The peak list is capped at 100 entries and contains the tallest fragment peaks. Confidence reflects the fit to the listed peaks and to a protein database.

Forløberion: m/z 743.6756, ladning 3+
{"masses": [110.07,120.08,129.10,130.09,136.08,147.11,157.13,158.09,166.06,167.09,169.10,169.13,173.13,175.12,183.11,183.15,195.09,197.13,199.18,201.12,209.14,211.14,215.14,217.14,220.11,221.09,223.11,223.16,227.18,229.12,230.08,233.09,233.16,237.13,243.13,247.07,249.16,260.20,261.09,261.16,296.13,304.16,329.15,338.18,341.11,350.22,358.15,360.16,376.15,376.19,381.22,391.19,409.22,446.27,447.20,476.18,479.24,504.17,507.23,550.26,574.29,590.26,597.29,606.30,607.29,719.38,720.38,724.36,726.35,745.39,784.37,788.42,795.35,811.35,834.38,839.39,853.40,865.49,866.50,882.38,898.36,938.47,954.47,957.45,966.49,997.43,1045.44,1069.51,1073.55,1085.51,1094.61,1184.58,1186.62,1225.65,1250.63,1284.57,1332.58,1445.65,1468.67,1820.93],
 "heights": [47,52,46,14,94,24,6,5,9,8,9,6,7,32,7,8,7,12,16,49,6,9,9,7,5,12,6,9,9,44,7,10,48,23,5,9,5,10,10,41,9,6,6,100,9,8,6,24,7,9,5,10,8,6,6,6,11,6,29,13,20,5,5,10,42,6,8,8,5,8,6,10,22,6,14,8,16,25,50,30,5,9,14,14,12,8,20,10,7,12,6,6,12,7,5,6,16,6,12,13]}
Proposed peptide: VEM[Oxidation]ITGHIGMVYSGMGPDYR (99%)
Calculated monoisotopic mass: 2228.0064 Da
Error: -0.7 ppm
Explained intensity: 39%
Bond coverage: 13 of 19
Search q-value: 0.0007
Observed mass: 2228.005 Da
Residues the ladder does not order: V1-E2, I4-H7, G14-M15, P17-D18
Peak labels: imm(H) (110.07), imm(Y) (136.08), y1-NH3 (158.09), y1 (175.12), a2 (201.12), b2 (229.12), internal TGH (296.13), y2 (338.18), b3-H2O (358.15), b3 (376.15), internal ITGH (409.22), y4 (550.26), y5-NH3 (590.26), y5 (607.29), b7 (784.37), y7 (795.35), y8 (882.38), b9 (954.47), y9 (1045.44), b10 (1085.51), b11 (1184.58), y12 (1332.58), y13 (1445.65)

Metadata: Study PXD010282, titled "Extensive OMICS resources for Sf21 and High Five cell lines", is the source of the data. Species in the dataset: Spodoptera frugiperda and Trichoplusia ni. Experimental condition: strain: Sf21; material: cells; extract: tryptic peptides, high pH reversed-phase prefractionated; method: MaxQuant Andromeda peak list, HCD FTMS. Proteolysis was carried out with trypsin. The software merged each recognised isotope cluster into one peak at charge 1.